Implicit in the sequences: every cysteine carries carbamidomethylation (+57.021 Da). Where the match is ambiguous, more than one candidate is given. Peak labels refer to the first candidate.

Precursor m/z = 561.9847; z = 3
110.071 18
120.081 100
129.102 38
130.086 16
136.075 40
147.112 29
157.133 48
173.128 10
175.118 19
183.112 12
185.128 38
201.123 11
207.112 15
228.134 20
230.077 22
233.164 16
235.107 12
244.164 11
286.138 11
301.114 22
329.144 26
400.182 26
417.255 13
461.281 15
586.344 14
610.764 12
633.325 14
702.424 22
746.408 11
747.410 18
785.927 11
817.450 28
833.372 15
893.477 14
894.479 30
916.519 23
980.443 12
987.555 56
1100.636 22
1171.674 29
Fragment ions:
m/z 147.112: y1 +K
m/z 461.281: y4 +GTR
m/z 702.424: y6 +QL
m/z 817.450: y7 +D
m/z 916.519: y8 +V
m/z 987.555: y9 +A
m/z 1100.636: y10 +I
m/z 1171.674: y11 +A
m/z 586.344: y11^2+
m/z 785.927: y15^2+
m/z 185.128: b2 +IA
m/z 129.102: y1-H2O
m/z 130.086: y1-NH3
m/z 157.133: a2
m/z 286.138: int(DVA)
m/z 301.114: int(AND)
m/z 329.144: int(NDV)
m/z 400.182: int(ANDV)
Matches:
  IANDVAIAVDQLGTRK	high, 99%
Elemental formula: C72H126N22O24; Calculated monoisotopic mass: 1682.9315 Da; Precursor error: +0.4 ppm; Cleavages seen: 10 of 15; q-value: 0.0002; Residues whose order the peaks leave open: N3-V5, Q11-L12, G13-R15

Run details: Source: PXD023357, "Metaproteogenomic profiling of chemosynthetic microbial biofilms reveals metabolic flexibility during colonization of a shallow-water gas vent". Recorded for this sample: organism: microbial mat metagenome (Epsilon- and Gammaproteobacteria); material: filamentous microbial biofilm; setting: shallow-water marine gas vent, about 3 m depth; extract: total protein, Laemmli buffer and urea, in-gel trypsin digest; method: label-free nanoLC-MS/MS, C18, Q Exactive HF, data-dependent acquisition. Proteins were proteolysed with trypsin.